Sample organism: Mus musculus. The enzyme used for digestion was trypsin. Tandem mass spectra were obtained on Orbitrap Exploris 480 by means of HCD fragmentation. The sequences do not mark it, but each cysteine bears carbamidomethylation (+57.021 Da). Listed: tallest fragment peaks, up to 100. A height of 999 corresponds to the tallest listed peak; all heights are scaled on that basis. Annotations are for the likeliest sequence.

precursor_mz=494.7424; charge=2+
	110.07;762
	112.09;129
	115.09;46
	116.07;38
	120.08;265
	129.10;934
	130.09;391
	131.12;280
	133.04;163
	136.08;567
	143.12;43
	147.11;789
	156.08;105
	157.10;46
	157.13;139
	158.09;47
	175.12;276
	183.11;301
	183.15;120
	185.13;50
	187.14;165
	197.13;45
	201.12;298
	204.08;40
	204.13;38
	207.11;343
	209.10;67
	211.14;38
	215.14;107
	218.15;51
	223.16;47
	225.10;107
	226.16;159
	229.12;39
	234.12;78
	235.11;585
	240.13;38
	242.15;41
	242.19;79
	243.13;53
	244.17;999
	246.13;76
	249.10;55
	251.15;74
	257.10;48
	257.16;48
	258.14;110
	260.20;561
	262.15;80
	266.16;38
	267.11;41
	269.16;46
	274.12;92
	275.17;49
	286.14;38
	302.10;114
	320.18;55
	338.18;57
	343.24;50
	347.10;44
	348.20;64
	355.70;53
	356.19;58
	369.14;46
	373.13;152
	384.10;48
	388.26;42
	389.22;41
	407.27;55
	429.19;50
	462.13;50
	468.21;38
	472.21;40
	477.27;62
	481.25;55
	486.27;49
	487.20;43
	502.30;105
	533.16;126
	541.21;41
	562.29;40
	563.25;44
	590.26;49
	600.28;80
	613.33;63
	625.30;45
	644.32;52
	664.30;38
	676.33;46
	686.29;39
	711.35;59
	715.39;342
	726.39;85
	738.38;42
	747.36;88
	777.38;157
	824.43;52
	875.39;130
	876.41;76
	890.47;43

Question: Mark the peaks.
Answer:
m/z 129.10: y1-H2O
m/z 130.09: y1-NH3
m/z 133.04: imm. C(cam)
m/z 147.11: y1
m/z 226.16: y2-H2O
m/z 244.17: y2
m/z 246.13: a2
m/z 274.12: b2
m/z 343.24: y3
m/z 429.19: y8-H2O 2+
m/z 644.32: y6
m/z 875.39: y8

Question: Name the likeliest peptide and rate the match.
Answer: LCADDAVPK - confident, 99%

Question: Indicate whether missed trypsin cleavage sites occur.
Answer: Zero missed sites.

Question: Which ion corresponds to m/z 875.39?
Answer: For m/z 875.39, the assignment is y8: the last 8 residues (CADDAVPK), charge 1+.